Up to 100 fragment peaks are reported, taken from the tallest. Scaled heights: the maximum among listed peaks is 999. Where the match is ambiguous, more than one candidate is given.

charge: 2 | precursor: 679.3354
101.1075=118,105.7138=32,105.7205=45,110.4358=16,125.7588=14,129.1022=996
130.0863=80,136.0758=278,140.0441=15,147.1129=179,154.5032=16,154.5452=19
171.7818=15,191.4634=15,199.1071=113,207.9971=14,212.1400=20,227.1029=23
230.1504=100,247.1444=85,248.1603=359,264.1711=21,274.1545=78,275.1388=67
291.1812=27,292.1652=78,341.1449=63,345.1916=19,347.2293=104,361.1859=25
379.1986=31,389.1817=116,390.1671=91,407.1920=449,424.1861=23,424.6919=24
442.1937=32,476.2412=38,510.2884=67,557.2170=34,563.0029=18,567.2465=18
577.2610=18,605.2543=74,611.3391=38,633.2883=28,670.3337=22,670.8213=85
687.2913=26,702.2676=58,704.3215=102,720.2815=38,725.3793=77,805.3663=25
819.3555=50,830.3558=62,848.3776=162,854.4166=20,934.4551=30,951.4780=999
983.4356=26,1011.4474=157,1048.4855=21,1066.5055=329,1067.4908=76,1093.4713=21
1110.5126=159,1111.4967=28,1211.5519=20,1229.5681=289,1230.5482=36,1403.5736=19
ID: KYDPENTYVTK
Confidence: very high, 99%
Modified residues: none
Molecular formula: C61H92N14O21
Calculated mass: 1356.6561 Da
Precursor error: +0.1 ppm
Source protein: p10 (O17447)
Taxon: Periplaneta americana
Precursor neutral mass: 1356.656 Da
Peaks accounted for: y8 (951.4780), y1-H2O (129.1022), b3 (407.1920), y2 (248.1603), y9 (1066.5055), y10 (1229.5681), Imm-Y (136.0758), y1 (147.1129), b7 (848.3776), b9 (1110.5126), b8 (1011.4474), a1 (101.1075), b3-H2O (389.1817), internal PE-CO (199.1071), y3 (347.2293), internal PENTYV (704.3215), y2-H2O (230.1504), b3-NH3 (390.1671), p-NH3++ (670.8213), y1-NH3 (130.0863), b2 (292.1652), b2-H2O (274.1545), y6 (725.3793), internal PENTY (605.2543), b2-NH3 (275.1388), y4 (510.2884), internal PEN (341.1449), y8++ (476.2412), y5 (611.3391), internal PENT (442.1937), a3 (379.1986), y8-NH3 (934.4551), b5 (633.2883), b7++ (424.6919), internal PE (227.1029), p-H2O++ (670.3337), y9-H2O (1048.4855), b9-NH3 (1093.4713), a2 (264.1711), y7 (854.4166), b10 (1211.5519)

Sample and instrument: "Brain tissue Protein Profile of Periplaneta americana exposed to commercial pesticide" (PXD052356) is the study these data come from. The specimen is from Periplaneta americana. Experimental condition: material: brain tissue; treatment: commercial pesticide (Laxman Rekha). The protein sample was treated with trypsin for digestion. Spectra from Q Exactive, fragmentation method HCD.